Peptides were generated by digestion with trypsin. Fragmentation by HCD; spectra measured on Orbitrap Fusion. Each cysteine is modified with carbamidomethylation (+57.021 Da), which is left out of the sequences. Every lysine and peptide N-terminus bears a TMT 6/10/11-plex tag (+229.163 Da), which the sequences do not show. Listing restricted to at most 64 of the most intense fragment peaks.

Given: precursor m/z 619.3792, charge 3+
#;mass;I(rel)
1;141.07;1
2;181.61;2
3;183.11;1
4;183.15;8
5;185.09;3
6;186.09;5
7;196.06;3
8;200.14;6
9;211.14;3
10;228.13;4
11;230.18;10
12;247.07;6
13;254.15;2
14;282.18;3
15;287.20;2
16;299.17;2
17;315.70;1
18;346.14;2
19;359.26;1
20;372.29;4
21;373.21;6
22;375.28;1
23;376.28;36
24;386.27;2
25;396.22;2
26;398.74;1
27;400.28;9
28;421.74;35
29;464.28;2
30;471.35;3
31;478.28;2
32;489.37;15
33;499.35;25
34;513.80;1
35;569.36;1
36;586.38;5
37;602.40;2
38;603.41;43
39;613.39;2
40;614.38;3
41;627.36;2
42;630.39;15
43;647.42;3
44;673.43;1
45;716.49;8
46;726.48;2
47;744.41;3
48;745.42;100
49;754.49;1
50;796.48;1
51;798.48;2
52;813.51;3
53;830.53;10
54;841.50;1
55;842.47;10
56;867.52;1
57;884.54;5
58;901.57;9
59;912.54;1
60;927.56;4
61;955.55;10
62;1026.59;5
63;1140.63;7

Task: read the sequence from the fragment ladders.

The precursor is at m/z 619.3792, its charge is 3+, and its neutral mass is 1855.116 Da.

Beginning at water plus a proton (19.018), read the y ions from the C-terminus:
y1 376.28: +357.26 = K(+229.16)
y2 489.37: +113.09 = L/I
y3 603.41: +114.04 = N
y4 716.49: +113.08 = L/I
y5 830.53: +114.04 = N
y6 901.57: +71.04 = A
From: last y ion; to: whole peptide (MH+); difference: 954.55 = a gap, not read here

b-ion series, N-terminus onward, starting at 1.007 (a proton):
b1 287.20: +286.19 = G with the terminal +229.16
b2 400.28: +113.08 = L/I
b3 499.35: +99.07 = V
b4 630.39: +131.04 = M
b5 745.42: +115.03 = D
b6 842.47: +97.05 = P
b7 955.55: +113.08 = L/I
b8 1026.59: +71.04 = A
b9 1140.63: +114.04 = N

The peptide matched here is GIVMDPIANINIK; its mass is calculated as 1855.101 Da. The ladders do not distinguish L from I.

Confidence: 99%
Peak assignments: 745.42 [b(5)], 603.41 [y(3)], 376.28 [y(1)], 499.35 [b(3)], 489.37 [y(2)], 630.39 [b(4)], 842.47 [b(6)], 830.53 [y(5)], 955.55 [b(7)], 400.28 [b(2)], 901.57 [y(6)], 183.15 [PI-CO internal], 716.49 [y(4)], 1140.63 [b(9)], 200.14 [NI-CO internal], 247.07 [MD internal], 1026.59 [b(8)], 586.38 [y(3)-NH3], 186.09 [AN internal], 884.54 [y(6)-NH3], 927.56 [a(7)], 228.13 [NI internal], 372.29 [a(2)], 211.14 [PI internal], 813.51 [y(5)-NH3], 471.35 [a(3)], 282.18 [PIA internal], 396.22 [PIAN internal], 299.17 [IAN internal], 287.20 [b(1)], 346.14 [VMD internal], 359.26 [y(1)-NH3]